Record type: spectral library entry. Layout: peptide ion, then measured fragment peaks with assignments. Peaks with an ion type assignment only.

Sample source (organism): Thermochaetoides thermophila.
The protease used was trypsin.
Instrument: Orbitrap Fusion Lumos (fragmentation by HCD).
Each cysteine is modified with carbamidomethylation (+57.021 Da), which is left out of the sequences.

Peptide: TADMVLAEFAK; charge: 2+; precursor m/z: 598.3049
218.150 (12)[y2] 219.080 (9)[internal-DM-CO] 247.074 (12)[internal-DM] 270.108 (6)[b3-H2O] 288.119 (90)[b3] 314.171 (9)[internal-LAE] 318.112 (5)[internal-ADM] 346.142 (9)[internal-DMV] 365.218 (24)[y3] 391.164 (5)[a4]
419.159 (10)[b4] 459.224 (4)[internal-DMVL] 494.261 (15)[y4] 500.216 (6)[b5-H2O] 518.226 (5)[b5] 565.298 (35)[y5] 678.381 (85)[y6] 777.450 (57)[y7] 908.490 (34)[y8] 1023.517 (100)[y9]
1094.553 (11)[y10]
Posterior probability: 99%

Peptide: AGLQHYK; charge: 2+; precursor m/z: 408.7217
242.150 (12)[b3] 292.166 (11)[y2-H2O] 310.176 (72)[y2] 344.692 (33)[y5^2] 373.203 (50)[y6^2] 379.209 (20)[internal-LQH] 436.229 (25)[internal-GLQH] 447.235 (67)[y3] 557.283 (35)[y4-H2O] 558.267 (72)[y4-NH3]
575.295 (28)[y4] 688.376 (23)[y5] 728.372 (12)[y6-NH3] 745.399 (100)[y6]
Posterior probability: 99%

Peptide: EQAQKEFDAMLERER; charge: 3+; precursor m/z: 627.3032
200.102 (4)[internal-QA] 230.634 (6)[y3^2] 240.097 (27)[b2-H2O] 241.081 (6)[b2-NH3] 258.108 (14)[b2] 311.134 (16)[b3-H2O] 328.161 (6)[internal-QAQ] 329.145 (3)[b3] 439.194 (3)[b4-H2O] 443.234 (4)[y3-NH3]
452.736 (48)[y7^2] 460.260 (3)[y3] 510.250 (3)[y8^2] 520.239 (4)[internal-KEFD] 541.603 (8)[y13^3] 572.278 (6)[y4-NH3] 583.784 (21)[y9^2] 621.299 (100)[precursor-H2O^3] 639.299 (2)[y10-H2O^2] 648.305 (44)[y10^2]
685.361 (6)[y5-NH3] 702.389 (3)[y5] 703.840 (2)[y11-NH3^2] 712.353 (44)[y11^2] 767.376 (7)[y12-H2O^2] 767.871 (12)[y12-NH3^2] 776.382 (21)[y12^2] 803.390 (5)[y13-NH3^2] 811.900 (68)[y13^2] 904.467 (5)[y7]
958.424 (5)[b8-H2O] 976.440 (4)[b8] 1295.596 (2)[y10]
Posterior probability: 99%

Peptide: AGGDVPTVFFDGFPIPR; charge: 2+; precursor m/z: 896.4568
181.096 (9)[internal-PT-H2O] 186.087 (6)[b3] 199.107 (9)[internal-PT] 230.077 (6)[internal-GGD] 255.145 (6)[y2-NH3] 272.171 (14)[y2] 280.165 (9)[internal-VPT-H2O] 298.175 (8)[internal-VPT] 301.114 (50)[b4] 329.144 (5)[internal-GGDV]
372.187 (31)[a5] 382.170 (3)[b5-H2O] 400.182 (14)[b5] 482.308 (17)[y4] 686.398 (43)[y6] 801.423 (12)[y7] 948.492 (21)[y8] 1095.560 (44)[y9] 1194.629 (18)[y10] 1295.677 (13)[y11]
1392.728 (100)[y12] 1393.732 (100)[y12 isotope]
Posterior probability: 99%

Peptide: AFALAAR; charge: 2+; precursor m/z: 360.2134
185.128 (10)[internal-AL] 191.118 (80)[a2] 219.113 (30)[b2] 229.129 (12)[y2-NH3] 246.156 (6)[y2] 256.166 (10)[internal-ALA] 290.150 (6)[b3] 300.167 (12)[y3-NH3] 317.193 (23)[y3] 327.203 (2)[internal-ALAA]
413.251 (3)[y4-NH3] 430.277 (35)[y4] 484.288 (3)[y5-NH3] 501.314 (100)[y5] 648.382 (6)[y6]
Posterior probability: 99%